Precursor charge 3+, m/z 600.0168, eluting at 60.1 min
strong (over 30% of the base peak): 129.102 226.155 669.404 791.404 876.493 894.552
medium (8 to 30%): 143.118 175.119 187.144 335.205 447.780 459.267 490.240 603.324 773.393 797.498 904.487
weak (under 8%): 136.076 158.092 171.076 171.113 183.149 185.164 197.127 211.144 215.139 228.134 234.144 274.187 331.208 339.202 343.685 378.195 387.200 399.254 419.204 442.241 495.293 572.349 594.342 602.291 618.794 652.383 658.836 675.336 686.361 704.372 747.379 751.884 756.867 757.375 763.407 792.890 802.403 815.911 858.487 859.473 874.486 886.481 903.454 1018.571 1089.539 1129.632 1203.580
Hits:
1. RFDALTSLPKPIQGVR	secure
Mods: none
Formula: C81H136N24O22
Share of listed intensity explained: 78%
Bonds covered: 13 of 15
Neutral mass: 1797.029 Da
Order taken from the database: R1-D3
Interpreted peaks: y1-17 158.09; y1 175.12; internal LP-28 183.15; internal LT-28 187.14; internal LT-18 197.13; internal LP 211.14; internal LT 215.14; internal PK 226.16; y2 274.19; y3 331.21; y6(2+) 335.21; internal PIQ 339.20; b6-18(2+) 343.69; b7-18(2+) 387.20; y7(2+) 399.25; b3 419.20; y4-17 442.24; y8(2+) 447.78; y4 459.27; b4 490.24; internal PIQGV 495.29; y5 572.35; parent-17(3+) 594.34; b5 603.32; y6-17 652.38; y6 669.40; b6-18 686.36; b6 704.37; a7 763.41; b7-18 773.39; b7 791.40; y7 797.50; a8 876.49; b8-18 886.48; y8 894.55; b8 904.49; b10 1129.63
Further peaks fit a co-eluting peptide: GLGASVLNWTHTGSSVSK [z=3] - b2 171.11; b3 228.13; y2 234.14; y8 802.40; y9 903.45; y11 1203.58

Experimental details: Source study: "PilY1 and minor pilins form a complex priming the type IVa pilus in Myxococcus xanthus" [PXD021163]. Organism(s): Myxococcus xanthus DK 1622. The sample: strain: DK1622 derivative. Digestion was done with trypsin. Instrument used: Q Exactive.